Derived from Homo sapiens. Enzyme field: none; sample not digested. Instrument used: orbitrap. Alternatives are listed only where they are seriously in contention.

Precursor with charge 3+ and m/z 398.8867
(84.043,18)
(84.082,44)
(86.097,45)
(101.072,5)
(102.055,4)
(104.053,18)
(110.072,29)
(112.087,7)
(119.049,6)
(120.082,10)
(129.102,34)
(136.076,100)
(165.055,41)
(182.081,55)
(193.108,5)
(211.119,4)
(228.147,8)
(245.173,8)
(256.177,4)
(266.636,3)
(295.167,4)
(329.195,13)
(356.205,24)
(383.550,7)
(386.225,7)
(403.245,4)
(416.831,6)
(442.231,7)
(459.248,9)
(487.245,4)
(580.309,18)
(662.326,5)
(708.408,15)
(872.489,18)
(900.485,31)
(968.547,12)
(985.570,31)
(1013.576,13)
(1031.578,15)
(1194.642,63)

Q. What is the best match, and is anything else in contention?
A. RAQMKRELY, confident, 99%

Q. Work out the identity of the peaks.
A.
ion	m/z
imm(K-17)	84.082
imm(L/I)	86.097
imm(Q)	101.072
imm(E)	102.055
imm(M)	104.053
imm(R-17)	112.087
imm(Y)	136.076
y1	182.081
b2-17	211.119
b2	228.147
y2	295.167
b3	356.205
b6^2	386.225
b7-17^2	442.231
a4	459.248
b4	487.245
y4	580.309
y5	708.408
a7	872.489
b7	900.485
a8	985.570
b8	1013.576
prec	1194.642

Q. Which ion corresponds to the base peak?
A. m/z: 136.076 | Ion: imm(Y) | Description: the immonium ion of tyrosine